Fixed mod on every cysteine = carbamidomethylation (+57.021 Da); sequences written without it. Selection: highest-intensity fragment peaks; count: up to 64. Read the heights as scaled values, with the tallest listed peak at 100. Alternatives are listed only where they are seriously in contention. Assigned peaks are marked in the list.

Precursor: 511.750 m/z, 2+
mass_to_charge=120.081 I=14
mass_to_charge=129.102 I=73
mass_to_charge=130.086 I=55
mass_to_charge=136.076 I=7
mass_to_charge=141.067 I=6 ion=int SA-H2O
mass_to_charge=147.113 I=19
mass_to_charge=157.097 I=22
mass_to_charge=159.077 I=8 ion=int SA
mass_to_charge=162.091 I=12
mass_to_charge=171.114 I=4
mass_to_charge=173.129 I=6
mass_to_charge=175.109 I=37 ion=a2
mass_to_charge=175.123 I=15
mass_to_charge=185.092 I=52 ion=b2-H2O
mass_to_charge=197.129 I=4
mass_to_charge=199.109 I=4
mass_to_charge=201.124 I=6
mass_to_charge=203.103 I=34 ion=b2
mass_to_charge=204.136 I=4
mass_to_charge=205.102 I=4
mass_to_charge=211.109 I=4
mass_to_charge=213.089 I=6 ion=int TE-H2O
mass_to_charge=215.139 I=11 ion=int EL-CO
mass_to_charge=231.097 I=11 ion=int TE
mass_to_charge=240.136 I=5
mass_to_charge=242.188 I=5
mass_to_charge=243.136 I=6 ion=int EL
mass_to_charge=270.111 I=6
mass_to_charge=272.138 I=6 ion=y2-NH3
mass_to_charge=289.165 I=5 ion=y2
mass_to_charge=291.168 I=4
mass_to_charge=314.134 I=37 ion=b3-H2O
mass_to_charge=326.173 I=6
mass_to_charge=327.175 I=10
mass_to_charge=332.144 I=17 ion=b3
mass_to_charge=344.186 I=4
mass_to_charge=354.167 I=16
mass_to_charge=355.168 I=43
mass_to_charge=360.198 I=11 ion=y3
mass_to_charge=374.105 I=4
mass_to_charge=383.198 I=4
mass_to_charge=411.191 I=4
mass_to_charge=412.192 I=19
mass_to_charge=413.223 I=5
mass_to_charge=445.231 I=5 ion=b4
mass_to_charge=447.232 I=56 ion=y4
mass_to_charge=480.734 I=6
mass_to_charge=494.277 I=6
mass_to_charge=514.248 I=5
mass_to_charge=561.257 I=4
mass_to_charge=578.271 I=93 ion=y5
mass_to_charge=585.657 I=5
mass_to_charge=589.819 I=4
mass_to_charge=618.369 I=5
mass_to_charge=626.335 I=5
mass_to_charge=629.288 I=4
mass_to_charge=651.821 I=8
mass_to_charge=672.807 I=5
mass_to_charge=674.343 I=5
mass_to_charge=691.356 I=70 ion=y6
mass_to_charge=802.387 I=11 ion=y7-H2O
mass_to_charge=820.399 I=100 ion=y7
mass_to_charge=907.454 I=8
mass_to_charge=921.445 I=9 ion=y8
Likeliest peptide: TTELMSANR, 0.99
Protein: Antithrombin-III (serpinc1, A0A8P4GC31)
Position in protein: 157-165
Organism: Dicentrarchus labrax
Stretches of unproven order: N8-R9

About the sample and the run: Source species: Dicentrarchus labrax. Serum proteins run briefly into SDS-PAGE, excised as a single band, trypsin digested; peptides separated by reverse-phase nanoLC (Vanquish Neo) and analysed label-free on an Orbitrap Exploris 480. Conditions of this sample: material: blood serum. Digested with trypsin. Which instrument? Orbitrap Exploris 480.